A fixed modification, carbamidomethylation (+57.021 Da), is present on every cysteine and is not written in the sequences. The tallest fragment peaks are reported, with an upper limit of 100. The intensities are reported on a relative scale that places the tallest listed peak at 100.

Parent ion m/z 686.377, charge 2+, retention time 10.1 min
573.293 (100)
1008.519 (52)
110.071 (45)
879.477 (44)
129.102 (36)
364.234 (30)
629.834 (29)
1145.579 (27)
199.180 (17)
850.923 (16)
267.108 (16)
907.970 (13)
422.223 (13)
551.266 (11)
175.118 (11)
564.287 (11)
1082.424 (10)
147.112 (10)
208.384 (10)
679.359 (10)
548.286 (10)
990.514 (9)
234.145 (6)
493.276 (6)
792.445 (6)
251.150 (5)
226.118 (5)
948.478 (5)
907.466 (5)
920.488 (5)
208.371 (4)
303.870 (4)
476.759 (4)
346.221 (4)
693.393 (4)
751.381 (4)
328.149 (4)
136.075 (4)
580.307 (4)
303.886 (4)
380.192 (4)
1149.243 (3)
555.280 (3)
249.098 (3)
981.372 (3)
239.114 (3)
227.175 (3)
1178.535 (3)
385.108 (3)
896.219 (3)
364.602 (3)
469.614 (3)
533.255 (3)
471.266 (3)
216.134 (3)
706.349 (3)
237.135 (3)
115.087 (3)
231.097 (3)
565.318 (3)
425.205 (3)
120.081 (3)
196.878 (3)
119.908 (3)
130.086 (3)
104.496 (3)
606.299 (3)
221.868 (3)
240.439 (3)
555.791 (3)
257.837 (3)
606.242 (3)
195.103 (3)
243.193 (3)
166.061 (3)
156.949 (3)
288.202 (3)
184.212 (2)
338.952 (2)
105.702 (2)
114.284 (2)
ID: ILHESIKETSSK (0.99)
Mods: none | Molecular formula: C59H102N16O21 | Monoisotopic mass: 1370.7405 Da | Explained intensity: 71% | Cleavages seen: 10 of 11 | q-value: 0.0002 | Protein: Girdin (CCDC88A, Q3V6T2) | Location: 591-602 | Neutral mass: 1370.739 Da
Annotation: 110.071 is Imm-H, 129.102 is y1-H2O, 130.086 is y1-NH3, 147.112 is y1, 199.180 is a2, 216.134 is y2-H2O, 227.175 is b2, 231.097 is int(ET), 234.145 is y2, 239.114 is int(HE-CO), 249.098 is int(HE-H2O), 251.150 is int(LH), 267.108 is int(HE), 346.221 is b3-H2O, 364.234 is b3, 380.192 is int(LHE), 422.223 is y4, 493.276 is b4, 533.255 is y5-H2O, 551.266 is y5, 564.287 is y10-H2O++, 573.293 is y10++, 580.307 is b5, 629.834 is y11++, 679.359 is y6, 693.393 is b6, 792.445 is y7, 879.477 is y8, 990.514 is y9-H2O, 1008.519 is y9, 1145.579 is y10

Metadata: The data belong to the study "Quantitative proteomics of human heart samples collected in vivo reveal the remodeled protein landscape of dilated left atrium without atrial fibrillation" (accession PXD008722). Taxon: Homo sapiens. Proteins were digested with trypsin. Mass spectrometer Q Exactive, fragmentation HCD.